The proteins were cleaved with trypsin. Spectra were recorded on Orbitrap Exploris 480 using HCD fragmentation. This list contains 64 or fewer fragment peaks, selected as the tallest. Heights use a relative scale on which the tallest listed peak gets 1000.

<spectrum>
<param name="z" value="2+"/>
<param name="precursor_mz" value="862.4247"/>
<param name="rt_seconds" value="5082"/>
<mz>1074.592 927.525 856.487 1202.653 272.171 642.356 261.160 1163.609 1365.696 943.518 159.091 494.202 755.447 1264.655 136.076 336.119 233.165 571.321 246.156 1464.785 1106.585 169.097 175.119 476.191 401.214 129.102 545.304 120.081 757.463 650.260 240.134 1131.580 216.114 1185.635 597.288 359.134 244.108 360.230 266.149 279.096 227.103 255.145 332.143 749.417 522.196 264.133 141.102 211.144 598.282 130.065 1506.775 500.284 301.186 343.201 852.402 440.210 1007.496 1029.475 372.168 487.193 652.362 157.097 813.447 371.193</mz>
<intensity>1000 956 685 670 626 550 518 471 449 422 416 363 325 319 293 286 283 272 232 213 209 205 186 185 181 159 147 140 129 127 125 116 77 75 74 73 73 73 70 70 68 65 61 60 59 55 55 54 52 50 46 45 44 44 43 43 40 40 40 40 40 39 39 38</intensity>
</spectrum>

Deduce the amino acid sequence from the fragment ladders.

The uncharged mass of the precursor at m/z 862.4247 (2+) is 1722.835 Da.

For the y series, read from the C-terminus and start from water plus a proton (19.018):
y1 175.119: +156.101 = R
y2 272.171: +97.052 = P
y3 401.214: +129.043 = E
y4 500.284: +99.070 = V
y5 571.321: +71.037 = A
y6 642.356: +71.035 = A
y7 755.447: +113.091 = L/I
y8 856.487: +101.040 = T
y9 927.525: +71.038 = A
y10 1074.592: +147.067 = F
y11 1202.653: +128.061 = Q
Between the last y ion and the whole peptide (MH+): 521.19 = an unassigned stretch

b series, N-terminal end first, starting from the mass of a proton (1.007):
b2 279.096: +278.089 = perhaps D + Y, or M + M(+15.99) (order unknown)
b3 336.119: +57.023 = G
b4 522.196: +186.077 = W
b5 650.260: +128.064 = Q

That gives <278.089>GWQFATLAAVEPR; these steps do not settle the rest. Read L as L or I.

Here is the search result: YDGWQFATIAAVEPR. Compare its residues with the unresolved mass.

278.089: YD, 278.090 by calculation
The peptide's calculated mass is 1722.837 Da.

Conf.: 0.99
Fragment assignments:
imm F	120.081
imm Y	136.076
imm W	159.091
y1	175.119
internal GW-CO	216.114
internal EP	227.103
internal GW	244.108
y2-NH3	255.145
y2	272.171
b2	279.096
b3	336.119
internal DGW	359.134
internal AAVE	371.193
internal GWQ	372.168
y3	401.214
internal DGWQ	487.193
a4	494.202
y4	500.284
b4	522.196
y5	571.321
y6	642.356
b5	650.260
y7	755.447
y8	856.487
y9	927.525
y10	1074.592
y11-NH3	1185.635
y11	1202.653
Likely co-fragmented peptide: IFVTTGYGELVALDAR (2+), giving y2 246.156, b2 261.160, b3 360.230, y5 545.304, y9 943.518, y10 1106.585, y11 1163.609, y12 1264.655, y13 1365.696